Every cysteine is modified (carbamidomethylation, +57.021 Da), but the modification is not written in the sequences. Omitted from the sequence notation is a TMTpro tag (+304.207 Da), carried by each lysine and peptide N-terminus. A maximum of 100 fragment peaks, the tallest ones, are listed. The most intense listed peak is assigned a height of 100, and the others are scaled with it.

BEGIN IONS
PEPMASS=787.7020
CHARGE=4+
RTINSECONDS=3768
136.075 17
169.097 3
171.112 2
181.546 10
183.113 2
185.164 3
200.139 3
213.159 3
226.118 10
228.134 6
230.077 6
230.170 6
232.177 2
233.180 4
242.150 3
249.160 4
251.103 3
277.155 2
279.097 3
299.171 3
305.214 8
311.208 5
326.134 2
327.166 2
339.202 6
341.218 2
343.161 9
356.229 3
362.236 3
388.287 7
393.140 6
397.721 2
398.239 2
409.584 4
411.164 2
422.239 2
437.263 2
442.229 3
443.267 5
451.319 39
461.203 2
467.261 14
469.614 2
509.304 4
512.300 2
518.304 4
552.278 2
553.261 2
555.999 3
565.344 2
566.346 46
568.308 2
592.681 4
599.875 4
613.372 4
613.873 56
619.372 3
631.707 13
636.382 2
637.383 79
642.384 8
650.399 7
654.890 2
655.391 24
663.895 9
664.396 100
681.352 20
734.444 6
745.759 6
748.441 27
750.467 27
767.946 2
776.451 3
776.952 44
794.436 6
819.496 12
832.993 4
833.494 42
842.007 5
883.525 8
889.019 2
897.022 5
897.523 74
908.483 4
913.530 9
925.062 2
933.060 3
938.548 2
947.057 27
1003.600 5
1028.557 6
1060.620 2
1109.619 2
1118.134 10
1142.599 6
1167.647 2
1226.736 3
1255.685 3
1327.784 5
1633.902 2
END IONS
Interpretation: GFGDLKTPAGLQVLNDYLADK 99%
Modified residues: only the fixed ones; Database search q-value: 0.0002; Precursor neutral mass: 3146.779 Da
Assignments: 451.319 [y1], 566.346 [y2], 637.383 [y3], 750.467 [y4], 913.530 [y5], 1028.557 [y6], 1142.599 [y7], 1255.685 [y8], 362.236 [b1], 509.304 [b2], 681.352 [b4], 794.436 [b5], 1226.736 [b6], 613.873 [b6 2+], 1327.784 [b7], 664.396 [b7 2+], 748.441 [b9 2+], 776.952 [b10 2+], 833.494 [b11 2+], 897.523 [b12 2+], 947.057 [b13 2+], 1003.600 [b14 2+], 1060.620 [b15 2+], 1118.134 [b16 2+], 619.372 [y3-H2O], 655.391 [b7-H2O 2+], 767.946 [b10-H2O 2+], 938.548 [b13-NH3 2+], 1109.619 [b16-NH3 2+], 169.097 [int(PA)], 171.112 [int(GL)], 185.164 [int(VL-CO)], 200.139 [int(QV-CO)], 213.159 [int(VL)], 226.118 [int(PAG)], 228.134 [int(QV)], 230.077 [int(ND)], 242.150 [int(LQ)], 249.160 [int(YL-CO)], 251.103 [int(DY-CO)], 277.155 [int(YL)], 279.097 [int(DY)], 299.171 [int(GLQ)], 327.166 [int(TPAG)], 339.202 [int(PAGL)], 341.218 [int(LQV)], 343.161 [int(LND)], 393.140 [int(NDY)], 398.239 [int(GLQV)], 442.229 [int(VLND)], 467.261 [int(PAGLQ)], 136.075 [imm Y], 305.214 [cleaved tag]

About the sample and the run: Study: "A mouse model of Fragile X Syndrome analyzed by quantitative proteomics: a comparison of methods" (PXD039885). This sample is of Mus musculus origin. The study compares seven quantitative proteomics strategies (label-free DDA, BoxCar, DIA, and several TMTpro methods including MS2, SPS-MS3, real-time search and complementary ion quantification) on cerebellum from wild type and Fmr1 knockout mice, a model of Fragile X Syndrome. Four biological replicates per genotype, each pooled from three mice, were prepared. In TMT runs all samples of both genotypes are multiplexed in one run. The sample: material: cerebellum; tmt mix: wild type and Fmr1 knockout. Enzymatic digestion was performed using trypsin. Fragmentation was carried out by HCD, with Orbitrap Eclipse as the instrument.